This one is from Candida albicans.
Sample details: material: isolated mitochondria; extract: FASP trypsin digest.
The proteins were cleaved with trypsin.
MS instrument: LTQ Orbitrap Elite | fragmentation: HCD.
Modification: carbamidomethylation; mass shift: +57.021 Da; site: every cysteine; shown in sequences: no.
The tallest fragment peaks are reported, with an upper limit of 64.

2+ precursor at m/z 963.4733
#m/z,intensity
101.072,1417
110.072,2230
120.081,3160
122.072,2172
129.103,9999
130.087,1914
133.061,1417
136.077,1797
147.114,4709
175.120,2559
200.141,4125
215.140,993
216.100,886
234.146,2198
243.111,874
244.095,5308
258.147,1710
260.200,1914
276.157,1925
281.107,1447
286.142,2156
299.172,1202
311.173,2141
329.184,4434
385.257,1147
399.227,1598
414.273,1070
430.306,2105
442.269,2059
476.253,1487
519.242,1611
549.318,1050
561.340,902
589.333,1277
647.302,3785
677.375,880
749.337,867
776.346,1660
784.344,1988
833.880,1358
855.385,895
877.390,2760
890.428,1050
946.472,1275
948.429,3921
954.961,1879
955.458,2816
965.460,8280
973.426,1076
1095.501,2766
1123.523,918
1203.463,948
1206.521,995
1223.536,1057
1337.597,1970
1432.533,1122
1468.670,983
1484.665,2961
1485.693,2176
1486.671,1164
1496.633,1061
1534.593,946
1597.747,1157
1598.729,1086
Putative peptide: AKEIFNQFATEGANEEK [very strong, 99%]
Elemental formula: C84H128N22O30 | Theoretical neutral mass: 1924.9167 Da | Intensity explained: 60% | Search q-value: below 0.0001 | Protein match: Mitochondrial aspartate-glutamate transporter AGC1 (AGC1, Q5AL11) | Position in protein: 10-26
Assigned peaks: 129.103 (y1-H2O), 244.095 (internal-NE), 147.114 (y1), 329.184 (b3), 200.141 (b2), 948.429 (y9), 647.302 (y6), 120.081 (imm F), 1484.665 (y13), 955.458 (p-NH3 2+ M+1), 1095.501 (y10), 877.390 (y8), 311.173 (b3-H2O), 442.269 (b4), 1337.597 (y12), 276.157 (y2), 130.087 (y1-NH3), 954.961 (p-NH3 2+), 258.147 (y2-H2O), 776.346 (y7), 519.242 (y4), 101.072 (imm Q), 589.333 (b5), 1597.747 (y14), 414.273 (a4), 1223.536 (y11), 890.428 (b16 2+), 1206.521 (y11-NH3), 561.340 (a5), 855.385 (y15-NH3 2+), 216.100 (internal-NE-CO), 243.111 (internal-NQ)